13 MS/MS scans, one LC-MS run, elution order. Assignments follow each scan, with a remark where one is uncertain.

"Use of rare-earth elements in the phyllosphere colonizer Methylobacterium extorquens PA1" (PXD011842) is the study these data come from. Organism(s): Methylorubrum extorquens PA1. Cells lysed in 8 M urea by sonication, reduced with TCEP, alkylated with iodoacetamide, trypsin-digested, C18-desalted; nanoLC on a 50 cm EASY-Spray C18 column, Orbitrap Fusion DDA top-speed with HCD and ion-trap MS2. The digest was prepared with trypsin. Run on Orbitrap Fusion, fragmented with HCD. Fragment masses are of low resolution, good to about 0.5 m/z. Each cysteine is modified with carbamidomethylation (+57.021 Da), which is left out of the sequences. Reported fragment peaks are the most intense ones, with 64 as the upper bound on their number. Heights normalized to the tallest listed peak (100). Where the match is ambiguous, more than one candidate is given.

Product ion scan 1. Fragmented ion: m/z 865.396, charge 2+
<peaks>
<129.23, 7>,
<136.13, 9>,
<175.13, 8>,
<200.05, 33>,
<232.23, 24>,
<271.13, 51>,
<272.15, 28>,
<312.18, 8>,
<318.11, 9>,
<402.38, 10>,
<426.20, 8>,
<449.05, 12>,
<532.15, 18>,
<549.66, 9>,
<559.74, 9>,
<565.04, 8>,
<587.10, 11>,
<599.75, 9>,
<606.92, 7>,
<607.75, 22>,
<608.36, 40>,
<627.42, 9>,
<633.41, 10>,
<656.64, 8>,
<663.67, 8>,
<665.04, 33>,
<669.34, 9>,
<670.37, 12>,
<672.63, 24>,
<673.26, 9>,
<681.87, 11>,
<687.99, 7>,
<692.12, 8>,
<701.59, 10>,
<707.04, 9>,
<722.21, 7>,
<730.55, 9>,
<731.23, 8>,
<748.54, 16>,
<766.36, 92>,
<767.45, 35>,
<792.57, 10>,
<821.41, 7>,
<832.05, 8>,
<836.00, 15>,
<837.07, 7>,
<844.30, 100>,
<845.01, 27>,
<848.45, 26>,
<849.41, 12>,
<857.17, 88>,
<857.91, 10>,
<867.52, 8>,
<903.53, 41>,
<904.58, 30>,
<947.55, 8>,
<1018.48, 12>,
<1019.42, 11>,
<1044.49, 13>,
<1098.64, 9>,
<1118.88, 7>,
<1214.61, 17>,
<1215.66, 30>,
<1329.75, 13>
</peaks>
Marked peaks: 175.13 = y1, 232.23 = y2, 532.15 = y6, 669.34 = y7, 766.36 = y8, 903.53 = y9, 1018.48 = y10, 559.74 = y11²⁺, 1214.61 = y12, 607.75 = y12²⁺, 665.04 = y13²⁺, 730.55 = y14²⁺, 200.05 = b2, 271.13 = b3, 947.55 = b9-NH3, 1044.49 = b10-NH3, 767.45 = y8 iso1, 904.58 = y9 iso1
Rank 1: (carb)-GVAMNPVDHPHGGGEGR [moderate]
Measured neutral mass: 1728.777 Da

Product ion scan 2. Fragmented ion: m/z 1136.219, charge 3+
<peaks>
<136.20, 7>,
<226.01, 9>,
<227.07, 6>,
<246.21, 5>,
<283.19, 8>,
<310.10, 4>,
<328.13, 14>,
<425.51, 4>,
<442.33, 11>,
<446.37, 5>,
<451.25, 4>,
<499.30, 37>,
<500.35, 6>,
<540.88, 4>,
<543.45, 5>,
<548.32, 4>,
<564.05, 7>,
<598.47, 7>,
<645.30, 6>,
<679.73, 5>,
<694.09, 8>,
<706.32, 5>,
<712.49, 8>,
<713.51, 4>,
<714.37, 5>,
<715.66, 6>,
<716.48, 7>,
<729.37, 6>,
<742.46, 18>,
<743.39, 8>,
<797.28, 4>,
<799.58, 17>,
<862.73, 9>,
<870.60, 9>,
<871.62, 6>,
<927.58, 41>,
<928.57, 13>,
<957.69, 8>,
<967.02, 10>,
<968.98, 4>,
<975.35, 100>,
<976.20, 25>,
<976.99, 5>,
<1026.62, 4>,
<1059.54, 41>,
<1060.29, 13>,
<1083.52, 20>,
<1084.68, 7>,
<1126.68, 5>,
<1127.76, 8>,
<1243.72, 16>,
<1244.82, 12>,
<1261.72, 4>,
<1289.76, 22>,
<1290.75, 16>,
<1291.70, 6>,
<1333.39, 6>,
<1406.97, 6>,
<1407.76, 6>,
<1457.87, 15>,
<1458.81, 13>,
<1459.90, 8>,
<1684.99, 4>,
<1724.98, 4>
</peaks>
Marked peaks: 246.21 = y2, 442.33 = y4, 499.30 = y5, 598.47 = y6, 712.49 = y7, 799.58 = y8, 870.60 = y9, 927.58 = y10, 1026.62 = y11, 1083.52 = y12, 1243.72 = y13, 862.73 = y17²⁺, 975.35 = y19²⁺, 1059.54 = y21²⁺, 1333.39 = y26²⁺, 328.13 = b3, 742.46 = b7, 1126.68 = b11, 564.05 = b11²⁺, 1289.76 = b12, 645.30 = b12²⁺, 694.09 = b13²⁺, 1457.87 = b14, 729.37 = b14²⁺, 310.10 = b3-H2O, 1261.72 = a12, 136.20 = imm. Y, 500.35 = y5 iso1, 713.51 = y7 iso1, 743.39 = b7 iso1, 928.57 = y10 iso1, 1084.68 = y12 iso1, 1244.82 = y13 iso1, 1290.75 = b12 iso1, 1458.81 = b14 iso1
Rank 1: NGRPLGFPETGYPAPQ(deam)GPYYCGVGASNVGPVAR [low]; alternatively NGRPLGFPETGYPAPQGPYYCGVGASNVGPVAR via the M+1 peak [very low]
Measured neutral mass: 3405.635 Da

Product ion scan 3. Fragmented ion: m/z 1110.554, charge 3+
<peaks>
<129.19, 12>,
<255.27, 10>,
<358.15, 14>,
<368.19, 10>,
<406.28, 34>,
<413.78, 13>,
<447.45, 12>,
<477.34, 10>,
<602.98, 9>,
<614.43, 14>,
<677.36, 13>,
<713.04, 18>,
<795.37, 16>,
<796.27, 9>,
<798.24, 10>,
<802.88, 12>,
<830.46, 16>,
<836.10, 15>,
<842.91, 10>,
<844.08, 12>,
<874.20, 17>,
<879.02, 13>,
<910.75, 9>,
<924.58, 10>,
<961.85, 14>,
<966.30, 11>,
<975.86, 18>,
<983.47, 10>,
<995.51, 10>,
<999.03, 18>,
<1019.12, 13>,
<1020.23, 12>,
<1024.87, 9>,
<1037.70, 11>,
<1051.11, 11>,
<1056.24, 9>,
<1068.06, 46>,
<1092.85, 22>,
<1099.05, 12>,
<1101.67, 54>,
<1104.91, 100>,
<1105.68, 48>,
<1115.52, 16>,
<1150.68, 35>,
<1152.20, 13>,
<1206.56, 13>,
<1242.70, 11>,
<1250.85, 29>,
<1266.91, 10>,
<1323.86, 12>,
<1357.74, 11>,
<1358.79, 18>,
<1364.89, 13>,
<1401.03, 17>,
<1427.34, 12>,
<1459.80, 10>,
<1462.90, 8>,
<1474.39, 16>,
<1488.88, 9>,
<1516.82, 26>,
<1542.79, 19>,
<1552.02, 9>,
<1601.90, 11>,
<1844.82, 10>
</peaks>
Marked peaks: 406.28 = y3, 477.34 = y4, 614.43 = y5, 798.24 = y7, 1115.52 = y10, 1357.74 = y12, 966.30 = y18²⁺, 1101.67 = y21²⁺, 1150.68 = y22²⁺, 1250.85 = y24²⁺, 1364.89 = y26²⁺, 1552.02 = y30²⁺, 1068.06 = y31³⁺, 830.46 = b8, 1844.82 = b19, 1266.91 = b25²⁺, 1358.79 = b27²⁺, 1427.34 = b28²⁺, 1462.90 = b29²⁺, 975.86 = b29³⁺, 129.19 = y1-H2O, 1542.79 = y30-H2O²⁺, 368.19 = b4-H2O, 1099.05 = b22-H2O²⁺, 1104.91 = prec-H2O³⁺
Rank 1: KVASSEEVAQVGTISAN(deam)GDKEIGEMIAHAMQK [high]
PTMs: deamidation on N17 | Elemental formula: C139H233N39O51S2 | Intensity explained: 50% | Cleavages seen: 14 of 31 | Measured neutral mass: 3328.640 Da | Order not fixed by the main ion series: A3-E6, E7-V8, A9-Q10, G12-I14, S15-D19, E21-I22, G23-M25, I26-A27, M30-K32

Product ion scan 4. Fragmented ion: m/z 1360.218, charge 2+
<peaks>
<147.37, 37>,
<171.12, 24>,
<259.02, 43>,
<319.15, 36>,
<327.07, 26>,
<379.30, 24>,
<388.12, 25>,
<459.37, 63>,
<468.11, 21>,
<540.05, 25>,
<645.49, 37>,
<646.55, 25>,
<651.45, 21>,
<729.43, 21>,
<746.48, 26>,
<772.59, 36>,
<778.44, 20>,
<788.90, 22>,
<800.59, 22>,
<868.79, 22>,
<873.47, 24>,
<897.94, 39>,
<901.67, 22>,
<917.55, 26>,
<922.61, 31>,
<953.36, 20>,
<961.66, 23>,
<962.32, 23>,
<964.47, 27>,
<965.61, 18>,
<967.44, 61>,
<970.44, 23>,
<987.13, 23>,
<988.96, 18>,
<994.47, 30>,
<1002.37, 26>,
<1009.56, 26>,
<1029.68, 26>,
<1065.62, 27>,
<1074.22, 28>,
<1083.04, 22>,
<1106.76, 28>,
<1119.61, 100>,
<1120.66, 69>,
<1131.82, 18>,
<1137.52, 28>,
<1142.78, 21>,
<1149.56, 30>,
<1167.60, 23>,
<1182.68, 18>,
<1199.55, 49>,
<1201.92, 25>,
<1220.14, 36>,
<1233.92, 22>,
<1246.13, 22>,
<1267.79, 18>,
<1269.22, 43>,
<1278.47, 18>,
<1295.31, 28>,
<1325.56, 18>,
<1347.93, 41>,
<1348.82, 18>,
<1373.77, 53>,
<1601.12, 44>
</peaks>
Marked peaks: 147.37 = y1, 388.12 = y4, 459.37 = y5, 645.49 = y7, 746.48 = y8, 1119.61 = y11, 729.43 = b7, 800.59 = b8, 901.67 = b9, 1029.68 = b10, 772.59 = a8, 873.47 = a9, 1120.66 = y11 iso1
Rank 1: AKIELSSATQTEINLPYITADASGPK via the M+1 peak [moderate]
Measured neutral mass: 2718.421 Da (M+1 peak)

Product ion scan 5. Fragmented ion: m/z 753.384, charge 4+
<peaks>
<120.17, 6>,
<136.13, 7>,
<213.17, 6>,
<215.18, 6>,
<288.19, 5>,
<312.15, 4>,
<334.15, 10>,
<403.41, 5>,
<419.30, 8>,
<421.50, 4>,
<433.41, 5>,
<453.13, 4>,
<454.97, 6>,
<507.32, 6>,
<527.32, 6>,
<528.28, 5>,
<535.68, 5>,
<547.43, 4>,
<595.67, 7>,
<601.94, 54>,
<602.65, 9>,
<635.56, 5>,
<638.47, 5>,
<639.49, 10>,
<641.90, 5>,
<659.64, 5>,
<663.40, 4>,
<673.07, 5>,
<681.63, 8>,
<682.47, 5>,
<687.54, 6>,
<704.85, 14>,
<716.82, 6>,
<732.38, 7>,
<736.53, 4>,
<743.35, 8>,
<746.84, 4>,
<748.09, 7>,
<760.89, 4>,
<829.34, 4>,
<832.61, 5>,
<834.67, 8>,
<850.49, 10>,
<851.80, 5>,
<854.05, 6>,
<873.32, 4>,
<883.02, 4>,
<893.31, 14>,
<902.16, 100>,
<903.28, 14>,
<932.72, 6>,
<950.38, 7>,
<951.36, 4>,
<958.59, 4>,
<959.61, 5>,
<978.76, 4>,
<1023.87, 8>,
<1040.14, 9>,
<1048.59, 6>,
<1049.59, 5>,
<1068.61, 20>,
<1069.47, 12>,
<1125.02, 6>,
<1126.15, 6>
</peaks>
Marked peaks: 419.30 = y3, 704.85 = y6, 902.16 = y16²⁺, 601.94 = y16³⁺, 639.49 = y17³⁺, 1040.14 = y18²⁺, 1068.61 = y19²⁺, 215.18 = b2, 663.40 = b6, 932.72 = b9, 893.31 = y16-H2O²⁺, 120.17 = imm. F, 136.13 = imm. Y
Rank 1: LTN(deam)GFEVIGYIPGEGHNLQEHSVVMIR [high]
PTMs: deamidation on N3 | Elemental formula: C134H208N36O41S | Intensity explained: 46% | Cleavages seen: 8 of 26 | Measured neutral mass: 3009.507 Da | Order not fixed by the main ion series: L1-T2, N3-E6, V7-I8, P12-H21, S22-V24, M25-R27

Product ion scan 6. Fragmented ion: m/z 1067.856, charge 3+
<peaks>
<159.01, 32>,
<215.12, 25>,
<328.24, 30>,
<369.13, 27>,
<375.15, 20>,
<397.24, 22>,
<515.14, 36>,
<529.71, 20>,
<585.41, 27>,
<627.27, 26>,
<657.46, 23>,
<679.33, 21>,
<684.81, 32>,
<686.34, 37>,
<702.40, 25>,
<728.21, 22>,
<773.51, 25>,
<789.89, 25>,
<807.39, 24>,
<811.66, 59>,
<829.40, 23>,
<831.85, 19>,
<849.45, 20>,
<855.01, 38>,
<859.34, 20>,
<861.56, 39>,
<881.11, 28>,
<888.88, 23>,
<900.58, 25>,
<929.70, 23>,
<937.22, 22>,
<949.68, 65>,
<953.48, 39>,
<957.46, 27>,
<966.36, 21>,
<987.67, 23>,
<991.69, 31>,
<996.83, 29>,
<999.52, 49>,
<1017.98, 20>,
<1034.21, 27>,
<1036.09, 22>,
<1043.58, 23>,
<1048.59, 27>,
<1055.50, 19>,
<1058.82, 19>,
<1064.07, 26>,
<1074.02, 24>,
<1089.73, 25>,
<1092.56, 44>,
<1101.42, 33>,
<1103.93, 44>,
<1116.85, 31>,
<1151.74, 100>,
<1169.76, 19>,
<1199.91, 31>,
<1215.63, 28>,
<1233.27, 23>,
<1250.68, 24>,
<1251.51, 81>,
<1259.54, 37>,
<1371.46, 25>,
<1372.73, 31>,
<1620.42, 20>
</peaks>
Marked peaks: nothing assigned
Rank 1: no reliable match
Measured neutral mass: 3200.546 Da

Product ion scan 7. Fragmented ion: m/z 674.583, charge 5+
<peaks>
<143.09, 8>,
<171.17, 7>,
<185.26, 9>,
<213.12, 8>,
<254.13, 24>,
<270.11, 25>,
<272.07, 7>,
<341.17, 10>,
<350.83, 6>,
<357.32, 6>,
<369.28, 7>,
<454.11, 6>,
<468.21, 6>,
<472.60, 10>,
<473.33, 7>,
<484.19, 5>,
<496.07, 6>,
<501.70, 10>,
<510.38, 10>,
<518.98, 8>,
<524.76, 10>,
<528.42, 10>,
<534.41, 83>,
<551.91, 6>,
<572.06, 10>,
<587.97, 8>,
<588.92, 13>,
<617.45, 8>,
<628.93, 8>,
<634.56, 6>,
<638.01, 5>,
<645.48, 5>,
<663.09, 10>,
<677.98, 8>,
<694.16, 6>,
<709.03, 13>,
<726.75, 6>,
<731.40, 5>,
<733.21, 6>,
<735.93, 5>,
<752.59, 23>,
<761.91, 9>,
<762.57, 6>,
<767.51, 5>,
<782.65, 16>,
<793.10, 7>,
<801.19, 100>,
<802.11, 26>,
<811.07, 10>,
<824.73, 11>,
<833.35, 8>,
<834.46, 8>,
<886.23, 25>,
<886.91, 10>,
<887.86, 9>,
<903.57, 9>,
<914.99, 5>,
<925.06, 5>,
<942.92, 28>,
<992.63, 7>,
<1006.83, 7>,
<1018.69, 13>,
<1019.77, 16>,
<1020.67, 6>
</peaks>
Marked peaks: 834.46 = y7, 518.98 = y9²⁺, 709.03 = y13²⁺, 752.59 = y14²⁺, 801.19 = y15²⁺, 572.06 = y16³⁺, 886.23 = y17²⁺, 272.07 = b3, 1018.69 = b10, 254.13 = b3-H2O, 942.92 = y18²⁺ or b29³⁺
Rank 1: GTLLPRPGILPGDVVLGLPSSGVHSN(deam)GFSLVRR [moderate]
Measured neutral mass: 3367.879 Da

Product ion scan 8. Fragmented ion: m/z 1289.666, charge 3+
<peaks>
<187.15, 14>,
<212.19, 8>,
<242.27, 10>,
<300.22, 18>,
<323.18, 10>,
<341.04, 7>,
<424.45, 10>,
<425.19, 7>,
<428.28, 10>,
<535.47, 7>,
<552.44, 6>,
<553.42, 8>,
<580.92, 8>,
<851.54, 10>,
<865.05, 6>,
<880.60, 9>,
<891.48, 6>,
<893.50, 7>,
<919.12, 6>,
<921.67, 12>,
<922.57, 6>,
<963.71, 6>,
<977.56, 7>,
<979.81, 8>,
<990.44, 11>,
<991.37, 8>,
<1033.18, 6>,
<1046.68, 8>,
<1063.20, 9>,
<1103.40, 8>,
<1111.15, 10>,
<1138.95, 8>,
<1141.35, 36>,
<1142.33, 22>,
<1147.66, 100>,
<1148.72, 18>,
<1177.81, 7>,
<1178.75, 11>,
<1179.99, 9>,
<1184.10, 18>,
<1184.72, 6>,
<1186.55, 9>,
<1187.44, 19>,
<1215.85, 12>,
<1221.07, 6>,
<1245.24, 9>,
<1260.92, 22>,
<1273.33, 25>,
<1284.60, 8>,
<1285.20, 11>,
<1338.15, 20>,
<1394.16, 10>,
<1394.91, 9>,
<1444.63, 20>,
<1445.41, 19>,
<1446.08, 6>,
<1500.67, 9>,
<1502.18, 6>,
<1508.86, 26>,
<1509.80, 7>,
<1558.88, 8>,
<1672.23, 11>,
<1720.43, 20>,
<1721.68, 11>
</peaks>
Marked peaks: 977.56 = y9, 865.05 = y16²⁺, 893.50 = y17²⁺, 990.44 = y19²⁺, 1138.95 = y22²⁺, 1187.44 = y23²⁺, 1273.33 = y25²⁺, 1338.15 = y26²⁺, 1394.16 = y27²⁺, 1444.63 = y28²⁺, 963.71 = y28³⁺, 1508.86 = y29²⁺, 1672.23 = y32²⁺, 1720.43 = y33²⁺, 1147.66 = y33³⁺, 187.15 = b2, 300.22 = b3, 428.28 = b4, 851.54 = b8, 979.81 = b9, 1285.20 = b25²⁺, 1446.08 = b28²⁺, 1178.75 = y23-H2O²⁺, 1141.35 = y33-H2O³⁺
Rank 1: DALQPNLVQTLEGNPALIHGGPFAN(deam)IAHGCNSVIATR [low]; alternatively DALQPNLVQTLEGNPALIHGGPFANIAHGCN(deam)SVIATR [very low]
Measured neutral mass: 3865.976 Da

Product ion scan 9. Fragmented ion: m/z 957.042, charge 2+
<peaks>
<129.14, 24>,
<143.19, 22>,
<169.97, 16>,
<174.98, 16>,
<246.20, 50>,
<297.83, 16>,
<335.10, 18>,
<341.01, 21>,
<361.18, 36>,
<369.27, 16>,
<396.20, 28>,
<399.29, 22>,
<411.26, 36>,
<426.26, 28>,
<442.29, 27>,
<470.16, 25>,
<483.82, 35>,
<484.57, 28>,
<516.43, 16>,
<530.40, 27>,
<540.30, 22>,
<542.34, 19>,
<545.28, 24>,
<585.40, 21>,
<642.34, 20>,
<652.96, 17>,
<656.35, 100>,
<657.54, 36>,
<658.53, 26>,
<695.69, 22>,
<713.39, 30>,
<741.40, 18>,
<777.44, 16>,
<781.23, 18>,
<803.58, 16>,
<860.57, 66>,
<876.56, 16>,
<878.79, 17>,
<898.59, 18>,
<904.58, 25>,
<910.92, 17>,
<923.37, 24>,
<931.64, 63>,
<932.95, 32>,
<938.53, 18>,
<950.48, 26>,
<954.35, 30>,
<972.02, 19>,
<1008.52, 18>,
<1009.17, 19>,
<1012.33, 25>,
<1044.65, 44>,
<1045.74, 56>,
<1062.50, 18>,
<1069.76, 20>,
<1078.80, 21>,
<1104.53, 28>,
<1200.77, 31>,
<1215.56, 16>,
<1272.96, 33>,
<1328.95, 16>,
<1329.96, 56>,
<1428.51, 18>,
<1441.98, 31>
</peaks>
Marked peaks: 246.20 = y2, 361.18 = y3, 656.35 = y6, 803.58 = y7, 860.57 = y8, 931.64 = y9, 1044.65 = y10, 1200.77 = y12, 1328.95 = y14, 1441.98 = y15, 585.40 = b6, 642.34 = b7, 713.39 = b8, 129.14 = y1-H2O, 442.29 = y4-H2O, 542.34 = y5-NH3, 143.19 = a2, 657.54 = y6 iso1
Rank 1: GLN(deam)SVLGAGVLAGFPVVDVK [high]
PTMs: deamidation on N3 | Elemental formula: C88H145N21O26 | Intensity explained: 38% | Cleavages seen: 11 of 19 | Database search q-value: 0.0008 | Measured neutral mass: 1912.069 Da | Order not fixed by the main ion series: G1-V5, G9-V10, P15-V17, V19-K20

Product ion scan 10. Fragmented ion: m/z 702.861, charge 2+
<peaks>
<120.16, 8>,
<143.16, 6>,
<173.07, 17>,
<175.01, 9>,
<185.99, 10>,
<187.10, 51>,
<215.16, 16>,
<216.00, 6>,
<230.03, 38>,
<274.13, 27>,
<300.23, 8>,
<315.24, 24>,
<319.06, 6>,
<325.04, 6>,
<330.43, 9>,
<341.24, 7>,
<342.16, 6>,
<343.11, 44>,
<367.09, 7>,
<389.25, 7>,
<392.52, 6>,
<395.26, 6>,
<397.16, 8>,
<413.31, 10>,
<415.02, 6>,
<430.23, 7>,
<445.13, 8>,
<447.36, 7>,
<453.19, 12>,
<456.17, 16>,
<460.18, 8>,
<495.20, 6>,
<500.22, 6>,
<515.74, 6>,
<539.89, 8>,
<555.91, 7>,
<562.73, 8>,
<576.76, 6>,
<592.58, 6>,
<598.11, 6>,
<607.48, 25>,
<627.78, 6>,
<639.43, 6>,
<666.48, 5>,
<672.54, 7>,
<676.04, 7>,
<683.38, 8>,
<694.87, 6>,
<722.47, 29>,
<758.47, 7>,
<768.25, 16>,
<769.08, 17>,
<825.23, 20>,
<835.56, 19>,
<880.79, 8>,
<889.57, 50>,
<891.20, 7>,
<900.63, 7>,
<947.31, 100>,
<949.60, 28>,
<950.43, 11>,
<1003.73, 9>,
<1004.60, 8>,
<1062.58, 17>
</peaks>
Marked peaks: 175.01 = y1, 274.13 = y2, 389.25 = y3, 460.18 = y4, 607.48 = y5, 722.47 = y6, 835.56 = y7, 949.60 = y8, 1062.58 = y9, 173.07 = b1, 230.03 = b2, 343.11 = b3, 456.17 = b4, 683.38 = b6, 325.04 = b3-H2O, 666.48 = b6-NH3, 315.24 = a3, 120.16 = imm. F, 950.43 = y8 iso1
Rank 1: (carb)-EGLINLDFADVR [high]
PTMs: carbamylation on the N-terminus | Elemental formula: C61H97N17O21 | Intensity explained: 39% | Cleavages seen: 11 of 11 | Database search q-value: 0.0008 | Measured neutral mass: 1403.707 Da | Order not fixed by the main ion series: none

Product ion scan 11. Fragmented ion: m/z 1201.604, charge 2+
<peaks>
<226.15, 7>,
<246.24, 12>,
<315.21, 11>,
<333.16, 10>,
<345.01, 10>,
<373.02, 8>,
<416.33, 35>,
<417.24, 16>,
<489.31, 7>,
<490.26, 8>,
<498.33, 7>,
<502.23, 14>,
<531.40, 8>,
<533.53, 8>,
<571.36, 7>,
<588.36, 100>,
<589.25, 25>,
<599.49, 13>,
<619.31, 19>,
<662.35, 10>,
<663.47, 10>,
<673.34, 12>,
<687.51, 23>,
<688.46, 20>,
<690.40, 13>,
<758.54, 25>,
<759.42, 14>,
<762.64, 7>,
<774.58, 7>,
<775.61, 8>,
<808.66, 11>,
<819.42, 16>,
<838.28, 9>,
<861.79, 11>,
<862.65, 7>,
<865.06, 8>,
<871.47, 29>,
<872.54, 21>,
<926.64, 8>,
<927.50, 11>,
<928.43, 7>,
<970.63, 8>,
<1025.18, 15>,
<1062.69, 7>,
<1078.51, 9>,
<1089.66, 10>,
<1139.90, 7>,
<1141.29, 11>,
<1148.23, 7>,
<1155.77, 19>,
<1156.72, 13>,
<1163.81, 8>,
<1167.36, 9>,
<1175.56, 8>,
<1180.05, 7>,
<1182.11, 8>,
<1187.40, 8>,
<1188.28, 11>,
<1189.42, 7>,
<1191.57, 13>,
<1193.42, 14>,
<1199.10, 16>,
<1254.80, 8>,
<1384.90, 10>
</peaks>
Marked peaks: 246.24 = y2, 416.33 = y4, 531.40 = y5, 588.36 = y6, 687.51 = y7, 758.54 = y8, 871.47 = y9, 970.63 = y10, 1155.77 = y12, 1254.80 = y13, 490.26 = b4, 619.31 = b5, 690.40 = b6, 819.42 = b7, 571.36 = y6-NH3, 673.34 = b6-NH3, 662.35 = a6, 589.25 = y6 iso1, 759.42 = y8 iso1, 1156.72 = y12 iso1
Rank 1: (carb)-NFGQEAEVTEVGQVLAVGDGIAR [high]
PTMs: carbamylation on the N-terminus | Elemental formula: C102H164N30O37 | Intensity explained: 48% | Cleavages seen: 14 of 22 | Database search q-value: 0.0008 | Measured neutral mass: 2401.193 Da | Order not fixed by the main ion series: N1-Q4, V8-E10, G12-Q13, G20-I21, A22-R23

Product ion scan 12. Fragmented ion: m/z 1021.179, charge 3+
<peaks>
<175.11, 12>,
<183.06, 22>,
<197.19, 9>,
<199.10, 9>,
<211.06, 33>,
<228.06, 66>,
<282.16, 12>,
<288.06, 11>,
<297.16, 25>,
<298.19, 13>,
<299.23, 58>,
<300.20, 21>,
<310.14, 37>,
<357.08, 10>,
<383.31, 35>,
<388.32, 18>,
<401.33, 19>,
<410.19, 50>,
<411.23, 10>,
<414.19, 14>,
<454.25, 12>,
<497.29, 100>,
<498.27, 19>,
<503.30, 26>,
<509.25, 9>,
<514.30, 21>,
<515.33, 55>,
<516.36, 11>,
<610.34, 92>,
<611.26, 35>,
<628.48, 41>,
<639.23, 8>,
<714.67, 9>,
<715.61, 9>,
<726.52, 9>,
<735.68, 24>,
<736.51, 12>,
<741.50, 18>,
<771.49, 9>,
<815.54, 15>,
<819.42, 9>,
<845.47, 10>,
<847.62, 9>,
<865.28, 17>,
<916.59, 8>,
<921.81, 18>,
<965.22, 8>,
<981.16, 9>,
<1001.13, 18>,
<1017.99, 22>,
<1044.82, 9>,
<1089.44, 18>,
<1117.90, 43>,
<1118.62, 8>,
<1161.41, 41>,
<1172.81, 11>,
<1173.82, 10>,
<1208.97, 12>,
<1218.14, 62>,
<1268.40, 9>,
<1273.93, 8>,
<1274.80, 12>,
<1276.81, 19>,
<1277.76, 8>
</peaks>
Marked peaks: 388.32 = y3, 503.30 = y4, 865.28 = y16²⁺, 1089.44 = y20²⁺, 726.52 = y20³⁺, 1117.90 = y21²⁺, 1161.41 = y22²⁺, 228.06 = b2, 299.23 = b3, 414.19 = b4, 515.33 = b5, 628.48 = b6, 741.50 = b7, 497.29 = b5-H2O, 610.34 = b6-H2O, 921.81 = y17²⁺ or y26³⁺, 498.27 = b5-H2O iso1, 516.36 = b5 iso1, 611.26 = b6-H2O iso1
Rank 1: (carb)-ALADTIISGGYDITSGGTDNHLMLVDLQK [low]
Measured neutral mass: 3060.515 Da

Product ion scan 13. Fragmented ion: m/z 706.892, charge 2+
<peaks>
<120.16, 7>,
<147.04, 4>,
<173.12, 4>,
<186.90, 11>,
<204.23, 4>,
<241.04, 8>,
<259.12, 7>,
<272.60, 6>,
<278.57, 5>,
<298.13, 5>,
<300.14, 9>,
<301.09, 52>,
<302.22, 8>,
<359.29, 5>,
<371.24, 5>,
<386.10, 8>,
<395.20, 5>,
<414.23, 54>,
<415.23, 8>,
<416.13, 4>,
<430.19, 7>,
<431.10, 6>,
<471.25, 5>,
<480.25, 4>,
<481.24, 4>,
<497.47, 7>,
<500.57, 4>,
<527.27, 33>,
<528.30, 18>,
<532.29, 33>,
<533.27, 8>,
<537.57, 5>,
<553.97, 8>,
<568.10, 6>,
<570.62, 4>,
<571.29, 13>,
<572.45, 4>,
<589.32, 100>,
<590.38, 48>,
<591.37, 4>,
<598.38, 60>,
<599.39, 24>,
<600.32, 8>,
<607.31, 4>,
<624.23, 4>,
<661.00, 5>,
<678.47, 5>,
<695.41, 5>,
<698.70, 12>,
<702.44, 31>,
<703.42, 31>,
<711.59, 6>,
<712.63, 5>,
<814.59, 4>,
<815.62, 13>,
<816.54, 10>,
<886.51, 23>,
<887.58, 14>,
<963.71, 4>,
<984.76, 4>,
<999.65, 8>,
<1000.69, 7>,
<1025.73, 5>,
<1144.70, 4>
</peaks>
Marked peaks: 147.04 = y1, 204.23 = y2, 532.29 = y6, 589.32 = y7, 702.44 = y8, 815.62 = y9, 886.51 = y10, 999.65 = y11, 301.09 = b3, 414.23 = b4, 527.27 = b5, 598.38 = b6, 571.29 = y7-H2O, 386.10 = a4, 698.70 = prec-NH3²⁺, 415.23 = b4 iso1, 533.27 = y6 iso1, 572.45 = y7-H2O iso1, 590.38 = y7 iso1, 599.39 = b6 iso1, 887.58 = y10 iso1
Rank 1: (carb)-AGELLALLGPSGSGK [high]
PTMs: carbamylation on the N-terminus | Elemental formula: C61H105N17O21 | Intensity explained: 66% | Cleavages seen: 9 of 14 | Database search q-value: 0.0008 | Measured neutral mass: 1411.769 Da | Order not fixed by the main ion series: A1-E3, P10-S13